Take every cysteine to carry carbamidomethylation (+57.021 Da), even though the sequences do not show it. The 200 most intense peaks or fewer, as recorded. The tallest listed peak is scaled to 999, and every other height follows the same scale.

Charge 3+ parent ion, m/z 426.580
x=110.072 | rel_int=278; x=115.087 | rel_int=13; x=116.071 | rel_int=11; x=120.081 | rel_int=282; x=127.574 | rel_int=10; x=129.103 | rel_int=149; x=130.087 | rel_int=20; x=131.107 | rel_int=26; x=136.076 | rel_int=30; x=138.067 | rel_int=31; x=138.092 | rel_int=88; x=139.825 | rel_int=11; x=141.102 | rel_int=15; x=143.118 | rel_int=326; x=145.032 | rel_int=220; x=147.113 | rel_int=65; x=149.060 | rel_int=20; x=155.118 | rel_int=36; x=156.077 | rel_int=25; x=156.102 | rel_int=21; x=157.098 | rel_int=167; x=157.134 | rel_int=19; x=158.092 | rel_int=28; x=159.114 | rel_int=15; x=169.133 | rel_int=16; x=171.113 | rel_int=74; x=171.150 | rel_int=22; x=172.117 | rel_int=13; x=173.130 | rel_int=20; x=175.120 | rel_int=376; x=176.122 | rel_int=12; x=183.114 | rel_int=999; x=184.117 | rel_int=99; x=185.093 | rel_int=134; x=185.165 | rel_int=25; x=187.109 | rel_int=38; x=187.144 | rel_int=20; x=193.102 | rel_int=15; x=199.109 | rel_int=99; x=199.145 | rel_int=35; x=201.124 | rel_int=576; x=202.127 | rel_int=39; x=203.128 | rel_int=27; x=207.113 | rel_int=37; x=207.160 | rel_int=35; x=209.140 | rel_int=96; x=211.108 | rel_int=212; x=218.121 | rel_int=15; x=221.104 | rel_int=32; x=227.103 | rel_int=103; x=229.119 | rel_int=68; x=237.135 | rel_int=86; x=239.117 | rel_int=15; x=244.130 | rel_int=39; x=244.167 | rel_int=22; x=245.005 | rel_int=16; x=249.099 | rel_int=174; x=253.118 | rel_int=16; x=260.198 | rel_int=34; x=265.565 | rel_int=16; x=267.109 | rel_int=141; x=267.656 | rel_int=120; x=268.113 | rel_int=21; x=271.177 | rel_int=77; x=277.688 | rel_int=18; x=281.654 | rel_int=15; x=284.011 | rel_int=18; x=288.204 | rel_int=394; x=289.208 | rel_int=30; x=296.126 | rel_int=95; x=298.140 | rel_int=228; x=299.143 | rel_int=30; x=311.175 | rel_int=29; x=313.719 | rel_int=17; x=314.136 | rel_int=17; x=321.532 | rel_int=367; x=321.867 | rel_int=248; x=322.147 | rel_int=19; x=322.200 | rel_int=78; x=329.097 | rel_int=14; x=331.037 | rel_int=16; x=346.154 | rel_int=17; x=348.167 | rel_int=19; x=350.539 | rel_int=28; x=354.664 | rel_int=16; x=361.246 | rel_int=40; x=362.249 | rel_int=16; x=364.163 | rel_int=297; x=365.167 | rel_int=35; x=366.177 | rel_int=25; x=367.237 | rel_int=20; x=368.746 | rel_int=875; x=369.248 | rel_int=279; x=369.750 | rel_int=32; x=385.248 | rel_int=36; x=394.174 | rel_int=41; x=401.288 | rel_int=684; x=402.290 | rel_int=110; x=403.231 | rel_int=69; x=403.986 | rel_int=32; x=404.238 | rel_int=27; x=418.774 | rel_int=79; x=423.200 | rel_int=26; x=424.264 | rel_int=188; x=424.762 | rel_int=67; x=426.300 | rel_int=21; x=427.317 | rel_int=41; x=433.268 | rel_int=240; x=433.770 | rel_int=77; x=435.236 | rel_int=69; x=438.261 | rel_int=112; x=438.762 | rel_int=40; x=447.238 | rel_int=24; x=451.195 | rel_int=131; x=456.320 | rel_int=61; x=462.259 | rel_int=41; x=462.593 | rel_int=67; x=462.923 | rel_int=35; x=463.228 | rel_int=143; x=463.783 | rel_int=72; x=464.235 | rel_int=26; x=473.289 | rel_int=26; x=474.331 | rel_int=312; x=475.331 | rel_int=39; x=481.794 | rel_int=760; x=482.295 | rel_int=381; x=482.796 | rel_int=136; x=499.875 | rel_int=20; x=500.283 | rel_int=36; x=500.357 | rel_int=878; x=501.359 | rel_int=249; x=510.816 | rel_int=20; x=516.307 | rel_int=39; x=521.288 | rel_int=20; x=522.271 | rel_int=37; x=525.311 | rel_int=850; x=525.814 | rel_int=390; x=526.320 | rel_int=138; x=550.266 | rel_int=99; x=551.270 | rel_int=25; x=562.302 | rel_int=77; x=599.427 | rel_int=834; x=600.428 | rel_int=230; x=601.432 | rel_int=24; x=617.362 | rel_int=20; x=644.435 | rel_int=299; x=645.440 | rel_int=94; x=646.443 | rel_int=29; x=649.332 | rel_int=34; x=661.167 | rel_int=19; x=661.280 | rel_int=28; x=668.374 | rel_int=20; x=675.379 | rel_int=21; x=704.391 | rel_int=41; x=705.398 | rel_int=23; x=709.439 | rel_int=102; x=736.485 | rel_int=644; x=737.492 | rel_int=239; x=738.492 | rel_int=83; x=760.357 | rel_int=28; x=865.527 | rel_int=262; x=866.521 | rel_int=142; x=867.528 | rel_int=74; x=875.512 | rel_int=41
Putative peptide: EVSPEHVVLLR 0.99
Elemental formula: C57H96N16O17 | Monoisotopic mass: 1276.7139 Da | Taxon: Homo sapiens | Neutral mass: 1276.718 Da
Fragment matches: 175.12 (y1), 288.20 (y2), 401.29 (y3), 500.36 (y4), 599.43 (y5), 736.49 (y6), 368.75 (y6++), 865.53 (y7), 433.27 (y7++), 481.79 (y8++), 321.53 (y8+++), 525.31 (y9++), 229.12 (b2), 158.09 (y1-NH3), 271.18 (y2-NH3), 424.26 (y7-H2O++), 516.31 (y9-H2O++), 211.11 (b2-H2O), 298.14 (b3-H2O), 201.12 (a2), 157.10 (internal SP-CO), 159.11 (internal VS-CO), 171.15 (internal VV-CO), 185.09 (internal SP), 187.11 (internal VS), 199.11 (internal PE-CO), 199.15 (internal VV), 209.14 (internal HV-CO), 227.10 (internal PE), 237.14 (internal HV), 239.12 (internal EH-CO), 249.10 (internal EH-H2O), 267.11 (internal EH), 296.13 (internal SPE-H2O), 314.14 (internal SPE), 346.15 (internal PEH-H2O), 348.17 (internal EHV-H2O), 364.16 (internal PEH), 366.18 (internal EHV), 451.20 (internal SPEH), 463.23 (internal PEHV), 562.30 (internal PEHVV), 110.07 (Imm-H), 176.12 (y1 iso1), 202.13 (a2 iso1), 268.11 (internal EH iso1), 289.21 (y2 iso1), 299.14 (b3-H2O iso1), 321.87 (y8+++ iso1), 322.20 (y8+++ iso2), 365.17 (internal PEH iso1), 369.25 (y6++ iso1), 369.75 (y6++ iso2), 402.29 (y3 iso1), 424.76 (y7-H2O++ iso1), 433.77 (y7++ iso1), 464.24 (internal PEHV iso1), 482.30 (y8++ iso1), 482.80 (y8++ iso2), 501.36 (y4 iso1), 525.81 (y9++ iso1), 526.32 (y9++ iso2), 600.43 (y5 iso1), 601.43 (y5 iso2), 737.49 (y6 iso1), 738.49 (y6 iso2)

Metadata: Organism(s): Homo sapiens. Fragmentation was carried out by HCD.